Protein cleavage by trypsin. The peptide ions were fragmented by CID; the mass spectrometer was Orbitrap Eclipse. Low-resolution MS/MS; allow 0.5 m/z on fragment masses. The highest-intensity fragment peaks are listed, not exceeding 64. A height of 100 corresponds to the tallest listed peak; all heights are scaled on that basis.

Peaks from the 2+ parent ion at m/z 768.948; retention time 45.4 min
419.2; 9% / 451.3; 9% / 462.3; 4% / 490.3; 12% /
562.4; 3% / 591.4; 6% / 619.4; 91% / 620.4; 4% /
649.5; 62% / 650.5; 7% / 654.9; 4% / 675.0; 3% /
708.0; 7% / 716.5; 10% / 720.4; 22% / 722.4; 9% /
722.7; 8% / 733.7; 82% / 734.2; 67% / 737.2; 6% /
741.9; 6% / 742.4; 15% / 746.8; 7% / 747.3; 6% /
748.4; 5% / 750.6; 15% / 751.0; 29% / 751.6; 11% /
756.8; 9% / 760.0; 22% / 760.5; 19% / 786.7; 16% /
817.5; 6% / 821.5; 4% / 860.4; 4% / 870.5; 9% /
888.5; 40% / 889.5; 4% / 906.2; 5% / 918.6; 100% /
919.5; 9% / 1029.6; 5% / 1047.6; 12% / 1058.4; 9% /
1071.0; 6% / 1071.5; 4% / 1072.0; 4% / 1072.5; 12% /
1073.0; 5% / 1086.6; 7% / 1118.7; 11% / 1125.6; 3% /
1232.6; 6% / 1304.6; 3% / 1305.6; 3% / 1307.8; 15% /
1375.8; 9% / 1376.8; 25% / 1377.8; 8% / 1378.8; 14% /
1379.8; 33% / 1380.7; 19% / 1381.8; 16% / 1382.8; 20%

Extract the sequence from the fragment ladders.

The precursor ion at m/z 768.948 carries charge 2+, so its neutral mass is 1535.881 Da.

y series from the C-terminal end, starting value H2O + H+ (19.018):
y1 451.3: +432.3 = K(+304.21)
y3 649.5: +198.2 = possibly P + T, or V + V (order not shown)
y4 720.4: +70.9 = A
y5 821.5: +101.1 = T
y6 918.6: +97.1 = P
y7 1047.6: +129.0 = E
y8 1118.7: +71.1 = A
Step from the final y ion to the whole peptide (MH+): 418.2 = N with the terminal +304.21

b series, N-terminal residue first, counted from a proton (1.007):
b1 419.2: +418.2 = N with the terminal +304.21
b2 490.3: +71.1 = A
b3 619.4: +129.1 = E
b4 716.5: +97.1 = P
b5 817.5: +101.0 = T
b6 888.5: +71.0 = A
b8 1086.6: +198.1 = possibly P + T, or V + V (order not shown)
Last b ion to whole peptide (MH+, less water): 432.3 = K(+304.21)

Sequence with mass gaps: [+304.2071]-NAEPTA[198.1]K[+304.2071].

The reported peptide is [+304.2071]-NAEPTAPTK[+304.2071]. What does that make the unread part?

PT weighs 198.100, for the gap of 198.1.
Peptide mass: 1535.880 Da (calculated).

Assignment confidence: almost certain
Explained peaks: 451.3 y1 +K[+304.2071], 649.5 y3 +PT, 720.4 y4 +A, 821.5 y5 +T, 918.6 y6 +P, 1047.6 y7 +E, 1118.7 y8 +A, 419.2 b1 +[+304.2071]-N, 490.3 b2 +A, 619.4 b3 +E, 716.5 b4 +P, 817.5 b5 +T, 888.5 b6 +A, 1086.6 b8 +PT, 1029.6 y7-18, 870.5 b6-18, 462.3 a2, 591.4 a3, 860.4 a6, 760.0 p-18(2+), 620.4 b3 M+1, 650.5 y3 M+1, 889.5 b6 M+1, 919.5 y6 M+1